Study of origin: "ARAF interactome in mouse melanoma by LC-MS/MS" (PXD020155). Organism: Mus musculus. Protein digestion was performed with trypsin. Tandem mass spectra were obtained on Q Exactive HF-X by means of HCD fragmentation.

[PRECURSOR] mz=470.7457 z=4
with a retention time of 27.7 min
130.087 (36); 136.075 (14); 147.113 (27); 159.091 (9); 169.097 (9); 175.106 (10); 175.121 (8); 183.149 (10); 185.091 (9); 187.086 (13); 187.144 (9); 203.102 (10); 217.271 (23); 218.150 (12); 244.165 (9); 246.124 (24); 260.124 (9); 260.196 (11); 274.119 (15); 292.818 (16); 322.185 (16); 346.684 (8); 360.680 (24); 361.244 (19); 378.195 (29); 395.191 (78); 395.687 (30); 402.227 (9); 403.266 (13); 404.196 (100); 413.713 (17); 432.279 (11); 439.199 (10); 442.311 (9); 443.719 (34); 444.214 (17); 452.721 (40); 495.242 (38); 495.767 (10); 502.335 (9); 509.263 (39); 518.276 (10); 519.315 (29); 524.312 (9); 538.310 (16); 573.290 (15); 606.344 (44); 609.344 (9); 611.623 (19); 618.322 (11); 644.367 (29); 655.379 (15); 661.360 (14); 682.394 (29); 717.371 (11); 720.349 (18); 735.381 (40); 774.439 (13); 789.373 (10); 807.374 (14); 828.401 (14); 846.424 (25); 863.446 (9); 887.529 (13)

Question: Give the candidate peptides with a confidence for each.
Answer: SRHNPQSPLQESSATLK, 99%

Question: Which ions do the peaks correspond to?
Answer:
404.196 b7++
395.191 b7-H2O++
606.344 y6+
735.381 y7+
452.721 b8++
509.263 b9++
495.242 b4+
130.087 y1-NH3+
443.719 b8-H2O++
395.687 b7-NH3++
519.315 y5+
147.113 y1+
846.424 y8-NH3+
360.680 b6++
361.244 y3+
720.349 b6+
444.214 b8-NH3++
573.290 b10++
807.374 b7+
717.371 y7-H2O+
432.279 y4+
260.196 y2+
789.373 b7-H2O+
863.446 y8+
185.091 internal-SP
260.124 internal-SAT

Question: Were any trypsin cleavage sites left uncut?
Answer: 1, namely after R2.

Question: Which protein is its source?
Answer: Protein deacetylase HDAC6 (Hdac6, Q9Z2V5), residues 15 to 31.

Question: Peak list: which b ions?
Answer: b4, b6, b7, b8, b9 and b10.

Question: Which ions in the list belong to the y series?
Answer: y1, y2, y3, y4, y5, y6, y7 and y8.